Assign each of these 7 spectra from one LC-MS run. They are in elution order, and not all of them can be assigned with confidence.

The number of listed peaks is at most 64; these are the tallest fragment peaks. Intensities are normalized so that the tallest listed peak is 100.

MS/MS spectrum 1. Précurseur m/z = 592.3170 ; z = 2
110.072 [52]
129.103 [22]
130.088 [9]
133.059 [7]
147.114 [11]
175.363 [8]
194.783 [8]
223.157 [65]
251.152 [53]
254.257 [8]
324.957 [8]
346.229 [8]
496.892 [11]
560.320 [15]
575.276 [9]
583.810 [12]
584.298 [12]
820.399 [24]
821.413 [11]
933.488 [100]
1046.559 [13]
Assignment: HILMEEKAGR, probability 90%
Theoretical neutral mass: 1182.6179 Da | Backbone bonds with an ion: 4 of 9 | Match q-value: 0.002 | Protein: tRNA nucleotidyltransferase (CCA-adding enzyme) (SAMN02745219_01993, A0A1M6HEQ0)
Assignments: 560.320 -> y5 | 820.399 -> y7 | 933.488 -> y8 | 1046.559 -> y9 | 251.152 -> b2 | 346.229 -> b3-H2O | 223.157 -> a2 | 583.810 -> prec-NH3^2 | 110.072 -> imm H

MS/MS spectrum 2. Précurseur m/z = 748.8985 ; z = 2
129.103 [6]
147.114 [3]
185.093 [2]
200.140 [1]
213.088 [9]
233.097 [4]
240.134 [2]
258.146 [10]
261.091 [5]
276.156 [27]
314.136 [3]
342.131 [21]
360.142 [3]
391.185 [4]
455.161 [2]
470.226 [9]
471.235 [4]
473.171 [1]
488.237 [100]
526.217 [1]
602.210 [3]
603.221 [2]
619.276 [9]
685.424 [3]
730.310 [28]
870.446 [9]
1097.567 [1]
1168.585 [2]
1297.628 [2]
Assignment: AKEANIPNENIQR, probability 80%
Assignments: 870.446 -> y7 | 1097.567 -> y9 | 1168.585 -> y10 | 1297.628 -> y11 | 200.140 -> b2

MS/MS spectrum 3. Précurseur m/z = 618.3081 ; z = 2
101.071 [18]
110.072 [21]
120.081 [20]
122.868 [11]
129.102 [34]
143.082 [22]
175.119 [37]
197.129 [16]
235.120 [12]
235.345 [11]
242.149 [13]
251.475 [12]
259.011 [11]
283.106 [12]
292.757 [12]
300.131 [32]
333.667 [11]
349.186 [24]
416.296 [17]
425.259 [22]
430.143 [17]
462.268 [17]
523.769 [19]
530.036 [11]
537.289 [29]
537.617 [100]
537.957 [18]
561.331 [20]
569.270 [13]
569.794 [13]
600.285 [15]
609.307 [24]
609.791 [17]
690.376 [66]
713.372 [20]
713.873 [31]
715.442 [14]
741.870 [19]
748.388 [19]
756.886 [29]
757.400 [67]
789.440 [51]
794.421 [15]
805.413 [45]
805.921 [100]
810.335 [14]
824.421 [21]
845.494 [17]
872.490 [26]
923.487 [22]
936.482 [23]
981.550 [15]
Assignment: NGQM(+15.99)VEVISSR, probability 99%
Theoretical neutral mass: 1234.5976 Da | Backbone bonds with an ion: 7 of 10 | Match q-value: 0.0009 | Protein: Thiosulfate reductase / polysulfide reductase chain A (SAMN02745219_00144, A0A1M6AHT1)
Assignments: 175.119 -> y1 | 349.186 -> y3 | 462.268 -> y4 | 561.331 -> y5 | 690.376 -> y6 | 789.440 -> y7 | 936.482 -> y8 | 300.131 -> b3 | 523.769 -> y9-H2O^2 | 283.106 -> b3-NH3 | 430.143 -> b4-NH3 | 609.307 -> prec-H2O^2 | 609.791 -> prec-NH3^2 | 101.071 -> imm Q

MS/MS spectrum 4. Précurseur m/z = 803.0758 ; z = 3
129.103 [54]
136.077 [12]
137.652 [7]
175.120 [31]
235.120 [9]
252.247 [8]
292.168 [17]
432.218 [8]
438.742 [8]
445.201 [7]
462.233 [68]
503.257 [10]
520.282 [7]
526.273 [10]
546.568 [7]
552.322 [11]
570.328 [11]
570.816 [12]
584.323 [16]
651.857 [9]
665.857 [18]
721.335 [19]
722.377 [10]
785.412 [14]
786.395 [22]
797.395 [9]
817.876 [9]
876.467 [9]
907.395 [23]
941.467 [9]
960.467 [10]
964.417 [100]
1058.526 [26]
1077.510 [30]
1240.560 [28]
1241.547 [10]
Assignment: KYPHKPIM(+15.99)GVYLGGESMAEGAR, probability 90%
Theoretical neutral mass: 2406.1824 Da | Backbone bonds with an ion: 10 of 21 | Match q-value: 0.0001 | Protein: Acetyltransferase (SAMN02745219_01243, A0A1M6ELP2)
Assignments: 175.120 -> y1 | 432.218 -> y4 | 503.257 -> y5 | 721.335 -> y7 | 907.395 -> y9 | 964.417 -> y10 | 1077.510 -> y11 | 1240.560 -> y12 | 941.467 -> y18^2 | 1058.526 -> y20^2 | 292.168 -> b2 | 526.273 -> b4 | 584.323 -> b10^2 | 665.857 -> b11^2 | 445.201 -> y9-H2O^2 | 797.395 -> prec-NH3^3 | 235.120 -> PH internal | 136.077 -> imm Y

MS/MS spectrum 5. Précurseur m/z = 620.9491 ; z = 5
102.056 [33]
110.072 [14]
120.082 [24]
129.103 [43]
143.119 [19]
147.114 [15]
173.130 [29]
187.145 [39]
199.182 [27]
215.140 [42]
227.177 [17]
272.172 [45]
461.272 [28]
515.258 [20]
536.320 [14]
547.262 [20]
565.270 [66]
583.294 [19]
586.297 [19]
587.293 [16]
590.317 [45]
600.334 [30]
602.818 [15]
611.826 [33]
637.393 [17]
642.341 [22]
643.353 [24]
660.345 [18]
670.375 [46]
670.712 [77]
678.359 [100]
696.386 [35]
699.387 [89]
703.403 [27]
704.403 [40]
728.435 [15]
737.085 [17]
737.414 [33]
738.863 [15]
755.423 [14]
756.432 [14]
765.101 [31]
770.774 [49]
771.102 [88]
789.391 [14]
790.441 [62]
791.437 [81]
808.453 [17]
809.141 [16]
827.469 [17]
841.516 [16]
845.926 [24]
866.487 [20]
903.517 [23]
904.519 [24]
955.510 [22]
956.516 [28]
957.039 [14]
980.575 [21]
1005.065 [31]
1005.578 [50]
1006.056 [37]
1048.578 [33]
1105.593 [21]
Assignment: EHGLQIITLSPEEKAAWDKILKPIQDK, probability 90%
Theoretical neutral mass: 3099.6968 Da | Backbone bonds with an ion: 12 of 26 | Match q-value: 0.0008 | Protein: TRAP-type C4-dicarboxylate transport system, substrate-binding protein (SAMN02745219_00230, A0A1M6APT6)
Assignments: 147.114 -> y1 | 600.334 -> y5 | 728.435 -> y6 | 841.516 -> y7 | 956.516 -> y16^2 | 1005.065 -> y17^2 | 670.375 -> y17^3 | 1048.578 -> y18^2 | 699.387 -> y18^3 | 737.085 -> y19^3 | 770.774 -> y20^3 | 808.453 -> y21^3 | 565.270 -> b5 | 678.359 -> b6 | 791.437 -> b7 | 1005.578 -> b9 | 904.519 -> b24^3 | 129.103 -> y1-H2O | 547.262 -> b5-H2O | 660.345 -> b6-H2O | 102.056 -> a1 | 110.072 -> imm H | 670.712 -> y17^3+i | 737.414 -> y19^3+i | 771.102 -> y20^3+i
Probable co-eluting peptide: LIDQTAIAELSLESAGVK/3 at m/z 620.01, with 227.177 -> b2 | 461.272 -> y5 | 590.317 -> y6 | 703.403 -> y7 | 903.517 -> y9 | 955.510 -> b9

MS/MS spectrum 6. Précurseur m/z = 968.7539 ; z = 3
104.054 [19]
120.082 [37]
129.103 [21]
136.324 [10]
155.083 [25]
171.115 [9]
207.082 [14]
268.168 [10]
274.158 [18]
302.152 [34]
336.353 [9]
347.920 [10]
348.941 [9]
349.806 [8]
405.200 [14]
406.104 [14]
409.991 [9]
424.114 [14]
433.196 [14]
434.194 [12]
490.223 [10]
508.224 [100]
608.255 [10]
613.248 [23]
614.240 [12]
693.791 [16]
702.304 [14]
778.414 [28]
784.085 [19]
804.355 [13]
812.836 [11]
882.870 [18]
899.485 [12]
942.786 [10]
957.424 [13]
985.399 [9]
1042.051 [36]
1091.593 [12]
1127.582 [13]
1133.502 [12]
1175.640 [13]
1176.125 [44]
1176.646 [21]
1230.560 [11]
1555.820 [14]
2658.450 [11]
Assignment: not identified

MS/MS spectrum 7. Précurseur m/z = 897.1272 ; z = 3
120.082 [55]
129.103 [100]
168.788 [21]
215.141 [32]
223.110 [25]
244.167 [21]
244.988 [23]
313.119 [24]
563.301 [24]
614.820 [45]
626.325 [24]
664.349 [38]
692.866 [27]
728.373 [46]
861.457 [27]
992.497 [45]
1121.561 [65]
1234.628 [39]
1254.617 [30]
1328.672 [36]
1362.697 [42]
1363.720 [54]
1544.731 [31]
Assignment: AGTKAGNKGWDAAVGAIEMANLMRSLG, probability 60%
Assignments: 563.301 -> y5 | 861.457 -> y8 | 992.497 -> y9 | 1121.561 -> y10 | 1234.628 -> y11 | 1362.697 -> y13 | 614.820 -> b13^2 | 664.349 -> b14^2 | 692.866 -> b15^2 | 728.373 -> b16^2

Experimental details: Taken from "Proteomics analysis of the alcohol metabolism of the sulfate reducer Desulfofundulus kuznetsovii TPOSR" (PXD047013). The sample analysed here came from Desulfofundulus sp. TPOSR. Sample details: strain: TPOSR (DSM 110707); genome: GCF_011393055.1; material: cells; treatment: lactate (20 mM) as electron donor; time: mid-exponential phase. The proteins underwent trypsin digestion. The peptide ions were fragmented by HCD; the mass spectrometer was Orbitrap Exploris 480.